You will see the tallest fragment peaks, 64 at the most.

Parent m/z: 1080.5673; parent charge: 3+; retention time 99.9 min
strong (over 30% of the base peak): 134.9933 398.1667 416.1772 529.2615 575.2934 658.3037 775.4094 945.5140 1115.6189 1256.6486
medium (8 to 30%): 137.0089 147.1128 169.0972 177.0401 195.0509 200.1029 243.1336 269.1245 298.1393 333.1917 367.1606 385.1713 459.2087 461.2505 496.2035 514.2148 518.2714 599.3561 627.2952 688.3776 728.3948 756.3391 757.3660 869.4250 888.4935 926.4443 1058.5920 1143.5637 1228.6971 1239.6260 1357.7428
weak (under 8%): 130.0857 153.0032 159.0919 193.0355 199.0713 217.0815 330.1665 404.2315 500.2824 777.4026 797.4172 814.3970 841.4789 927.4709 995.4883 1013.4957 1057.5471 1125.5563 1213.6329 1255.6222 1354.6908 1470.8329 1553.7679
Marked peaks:
147.1128: y1 +K
333.1917: y2 +W
404.2315: y3 +A
461.2505: y4 +G
518.2714: y5 +G
575.2934: y6 +G
688.3776: y7 +L
775.4094: y8 +S
888.4935: y9 +L
945.5140: y10 +G
1058.5920: y11 +L
1115.6189: y12 +G
1228.6971: y13 +L
1357.7428: y14 +E
1470.8329: y15 +L
200.1029: b2 +[Carbamyl]-GV
416.1772: b4 +SE
529.2615: b5 +L
658.3037: b6 +E
757.3660: b7 +V
814.3970: b8 +G
1143.5637: b11 +KSN
1256.6486: b12 +L
1553.7679: b15 +PAE
130.0857: y1-NH3
269.1245: b3-H2O
398.1667: b4-H2O
1125.5563: b11-H2O
1239.6260: b12-NH3
169.0972: int(PA)
199.0713: int(SE-H2O)
217.0815: int(SE)
243.1336: int(EL)
298.1393: int(PAE)
330.1665: int(SEL)
385.1713: int(PAES)
459.2087: int(SELE)
514.2148: int(PAESE)
627.2952: int(PAESEL)
159.0919: imm(W)
Sequence: [Carbamyl]-GVSELEVGKSNLPAESELELGLGLSLGGGAWK
P(correct): 0.90
Modified residues: carbamylation on the N-terminus; Chemical formula: C142H231N37O49; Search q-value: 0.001; Precursor neutral mass: 3238.680 Da; Order not shown by the fragments: G1-V2, S3-E4, K9-N11, P13-E15, S16-E17

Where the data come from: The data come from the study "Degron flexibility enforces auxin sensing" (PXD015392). Sample organism: Arabidopsis thaliana. In vitro ubiquitylation reactions stopped with urea, reduced and alkylated (or not), trypsin digested, desalted; C18 nano-LC 120 min gradient on Q Exactive Plus, Top10 DDA HCD; GG/LRGG remnant search. Protease for the digest: trypsin. Run on Q Exactive Plus.